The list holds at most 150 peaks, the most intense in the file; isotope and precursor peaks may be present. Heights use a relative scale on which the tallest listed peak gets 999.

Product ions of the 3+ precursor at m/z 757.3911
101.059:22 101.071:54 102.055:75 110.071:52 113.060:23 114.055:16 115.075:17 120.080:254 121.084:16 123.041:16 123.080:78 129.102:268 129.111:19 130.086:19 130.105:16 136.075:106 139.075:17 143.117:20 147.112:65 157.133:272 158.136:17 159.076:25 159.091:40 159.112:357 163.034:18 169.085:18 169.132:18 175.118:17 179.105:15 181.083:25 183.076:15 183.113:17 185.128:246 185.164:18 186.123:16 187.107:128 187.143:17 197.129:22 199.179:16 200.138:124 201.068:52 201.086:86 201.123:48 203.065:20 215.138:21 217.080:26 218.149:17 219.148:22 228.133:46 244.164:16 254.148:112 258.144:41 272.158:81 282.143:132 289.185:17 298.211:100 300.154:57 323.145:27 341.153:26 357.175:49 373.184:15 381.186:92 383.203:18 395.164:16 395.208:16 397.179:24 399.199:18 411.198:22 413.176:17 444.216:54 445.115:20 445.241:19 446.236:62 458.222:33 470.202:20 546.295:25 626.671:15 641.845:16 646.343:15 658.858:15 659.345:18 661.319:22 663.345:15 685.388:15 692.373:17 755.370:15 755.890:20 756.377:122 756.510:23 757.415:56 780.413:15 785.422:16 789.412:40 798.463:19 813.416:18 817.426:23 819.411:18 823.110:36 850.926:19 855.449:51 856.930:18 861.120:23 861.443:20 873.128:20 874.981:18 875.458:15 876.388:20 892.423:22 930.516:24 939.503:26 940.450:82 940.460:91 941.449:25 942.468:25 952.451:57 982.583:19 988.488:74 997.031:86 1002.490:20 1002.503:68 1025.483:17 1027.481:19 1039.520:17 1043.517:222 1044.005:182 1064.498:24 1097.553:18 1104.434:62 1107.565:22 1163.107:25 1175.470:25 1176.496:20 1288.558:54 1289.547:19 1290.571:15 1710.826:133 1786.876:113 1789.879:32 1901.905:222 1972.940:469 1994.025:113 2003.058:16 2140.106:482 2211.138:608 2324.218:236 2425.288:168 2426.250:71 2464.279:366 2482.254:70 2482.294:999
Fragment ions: no assignments
Peptide matches: unassigned

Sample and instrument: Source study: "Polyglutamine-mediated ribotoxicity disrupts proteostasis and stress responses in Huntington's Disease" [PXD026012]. Organisms in this study: Homo sapiens and Mus musculus. The study asks how polyglutamine-expanded huntingtin disrupts translation, leading to ribosome pausing, collisions and eIF5A depletion in Huntington's disease models. Proteomics was done on isolated polysomes, including RNase-digested polysomes, and on detergent-resistant aggregate fractions from HD mouse brain and cultured cells. Polysome or detergent-resistant aggregate proteins precipitated with methanol-chloroform, reduced, alkylated and trypsin digested in urea. Peptides were separated by nanoLC on a C18 EASY-Spray column and analysed by data-dependent MS/MS on a Q Exactive Plus or Orbitrap Elite. Conditions of this sample: method: HCD, Orbitrap MS/MS peak list (MaxQuant). Enzyme used for proteolysis: trypsin. Multiply charged fragments may be listed at their singly charged m/z, since the data were charge-deconvoluted.